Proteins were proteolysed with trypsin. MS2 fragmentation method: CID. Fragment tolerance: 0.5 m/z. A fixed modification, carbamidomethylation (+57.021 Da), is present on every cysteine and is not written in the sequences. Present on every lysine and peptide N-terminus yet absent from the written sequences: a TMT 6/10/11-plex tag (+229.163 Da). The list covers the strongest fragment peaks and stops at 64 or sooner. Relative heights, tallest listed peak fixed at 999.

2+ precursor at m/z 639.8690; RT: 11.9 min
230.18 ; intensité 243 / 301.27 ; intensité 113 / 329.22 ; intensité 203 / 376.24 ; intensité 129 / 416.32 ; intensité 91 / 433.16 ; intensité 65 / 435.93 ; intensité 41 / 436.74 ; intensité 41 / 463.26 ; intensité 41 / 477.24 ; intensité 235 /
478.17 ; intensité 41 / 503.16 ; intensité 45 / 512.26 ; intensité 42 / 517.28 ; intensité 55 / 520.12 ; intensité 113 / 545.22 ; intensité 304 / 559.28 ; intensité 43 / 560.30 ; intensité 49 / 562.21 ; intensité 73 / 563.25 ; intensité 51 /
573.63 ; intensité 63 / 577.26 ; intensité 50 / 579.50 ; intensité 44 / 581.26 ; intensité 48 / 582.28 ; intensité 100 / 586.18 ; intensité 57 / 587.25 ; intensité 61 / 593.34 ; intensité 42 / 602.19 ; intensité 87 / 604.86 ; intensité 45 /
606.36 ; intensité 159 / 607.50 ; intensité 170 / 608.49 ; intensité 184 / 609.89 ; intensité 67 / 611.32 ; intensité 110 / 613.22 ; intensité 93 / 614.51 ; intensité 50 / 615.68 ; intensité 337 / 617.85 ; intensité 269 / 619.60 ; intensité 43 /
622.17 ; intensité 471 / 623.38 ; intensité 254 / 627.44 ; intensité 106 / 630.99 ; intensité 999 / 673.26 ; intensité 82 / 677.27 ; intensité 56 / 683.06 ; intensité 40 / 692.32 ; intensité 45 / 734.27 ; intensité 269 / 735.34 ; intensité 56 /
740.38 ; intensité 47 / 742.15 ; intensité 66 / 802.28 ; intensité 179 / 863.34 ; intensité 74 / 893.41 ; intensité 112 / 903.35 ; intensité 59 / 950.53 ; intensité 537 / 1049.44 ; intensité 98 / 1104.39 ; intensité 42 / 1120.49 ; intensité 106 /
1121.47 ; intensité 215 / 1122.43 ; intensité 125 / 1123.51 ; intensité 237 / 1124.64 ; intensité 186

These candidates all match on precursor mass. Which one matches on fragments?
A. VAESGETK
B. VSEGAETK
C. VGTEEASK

B fits best. Matched ions (b and y): 8 for A, 14 for B and 6 for C.

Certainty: 99%
Identified fragments: 630.99 [precursor-H2O 2+]; 950.53 [y7]; 545.22 [b3]; 734.27 [y5]; 477.24 [y2]; 329.22 [b1]; 802.28 [b6]; 606.36 [y3]; 376.24 [y1]; 301.27 [a1]; 416.32 [b2]; 602.19 [b4]; 673.26 [b5]; 863.34 [y6]; 903.35 [b7]; 677.27 [y4]; 735.34 [y5 13C]; 517.28 [a3]; 478.17 [y2 13C]